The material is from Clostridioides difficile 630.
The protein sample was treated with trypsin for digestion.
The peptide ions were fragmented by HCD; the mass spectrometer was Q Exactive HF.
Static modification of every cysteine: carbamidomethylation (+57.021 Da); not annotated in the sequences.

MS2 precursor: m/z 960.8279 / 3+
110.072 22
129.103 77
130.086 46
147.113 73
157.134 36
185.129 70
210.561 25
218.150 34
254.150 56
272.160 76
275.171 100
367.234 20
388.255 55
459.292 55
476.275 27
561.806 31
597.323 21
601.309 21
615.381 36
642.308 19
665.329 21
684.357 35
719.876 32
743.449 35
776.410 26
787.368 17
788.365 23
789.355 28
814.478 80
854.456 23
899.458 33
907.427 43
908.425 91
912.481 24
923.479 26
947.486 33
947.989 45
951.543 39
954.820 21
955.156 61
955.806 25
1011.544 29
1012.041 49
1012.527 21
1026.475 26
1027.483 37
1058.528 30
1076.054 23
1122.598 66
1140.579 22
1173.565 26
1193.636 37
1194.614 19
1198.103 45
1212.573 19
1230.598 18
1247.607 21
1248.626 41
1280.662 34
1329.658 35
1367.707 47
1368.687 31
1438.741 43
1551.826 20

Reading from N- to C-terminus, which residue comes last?
Lysine (K)

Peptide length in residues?
Peptide length = 30 residues.

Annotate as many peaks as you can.
110.072 imm(H); 129.103 y_1-H2O; 130.086 y_1-NH3; 147.113 y_1; 157.134 a_2; 185.129 b_2; 218.150 y_2; 254.150 b_3-H2O; 272.160 b_3; 275.171 y_3; 367.234 b_4-H2O; 388.255 y_4; 459.292 y_5; 476.275 y_10++; 561.806 y_12++; 597.323 y_13++; 601.309 b_6; 615.381 y_7; 665.329 b_13++; 684.357 y_15++; 719.876 y_16++; 743.449 y_8; 776.410 y_17++; 814.478 y_9; 854.456 y_19++; 899.458 b_19-H2O++; 947.486 y_21++; 947.989 y_21++ 13C; 951.543 y_10; 954.820 prec-H2O+++; 955.156 prec-NH3+++; 1011.544 y_22++; 1012.041 y_22++ 13C; 1058.528 b_10; 1076.054 y_23++; 1122.598 y_12; 1140.579 y_24++; 1173.565 b_11; 1193.636 y_13; 1198.103 y_25++; 1212.573 b_12-H2O; 1230.598 b_12; 1248.626 y_26++; 1280.662 y_14; 1329.658 b_13; 1367.707 y_15; 1438.741 y_16; 1551.826 y_17

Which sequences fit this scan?
IASLTDEEKAN(+0.98)GVIASSAGNHAQGVALGAK (prob. 99%)

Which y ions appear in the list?
y1, y2, y3, y4, y5, y7, y8, y9, y10, y12, y13, y14, y15, y16, y17, y19, y21, y22, y23, y24, y25 and y26.